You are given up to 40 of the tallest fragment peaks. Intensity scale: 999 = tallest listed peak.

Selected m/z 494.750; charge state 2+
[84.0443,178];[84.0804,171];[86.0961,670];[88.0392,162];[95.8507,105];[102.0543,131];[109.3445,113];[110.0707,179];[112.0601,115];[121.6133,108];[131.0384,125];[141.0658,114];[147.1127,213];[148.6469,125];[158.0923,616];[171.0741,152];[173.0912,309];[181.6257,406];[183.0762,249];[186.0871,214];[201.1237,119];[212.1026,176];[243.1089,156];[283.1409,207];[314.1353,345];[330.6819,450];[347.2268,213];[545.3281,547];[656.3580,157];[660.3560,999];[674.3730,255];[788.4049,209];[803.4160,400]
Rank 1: NAEEPTSLK, very strong, 99%
Modified residues: none
Monoisotopic mass: 987.4873 Da
Matched intensity: 43%
Backbone bonds with an ion: 5 of 8
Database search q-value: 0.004
Measured neutral mass: 987.485 Da
What each peak is: {"147.1127": "y1", "347.2268": "y3", "545.3281": "y5", "674.3730": "y6", "803.4160": "y7", "186.0871": "b2", "656.3580": "y6-H2O", "158.0923": "a2", "84.0443": "immonium E-H2O", "84.0804": "immonium K-NH3", "86.0961": "immonium L/I", "102.0543": "immonium E"}

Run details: The sample was prepared from Arabidopsis thaliana. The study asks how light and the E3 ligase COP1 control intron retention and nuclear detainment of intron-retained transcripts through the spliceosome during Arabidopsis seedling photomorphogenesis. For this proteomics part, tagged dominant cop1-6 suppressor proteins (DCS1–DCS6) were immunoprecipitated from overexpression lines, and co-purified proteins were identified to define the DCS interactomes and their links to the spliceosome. Sample details: genotype: DCS2 overexpression (YFP tag); treatment: immunoprecipitation bait DCS2 (YFP tag). Proteolysis was carried out with trypsin. These are HCD spectra acquired on Orbitrap Fusion.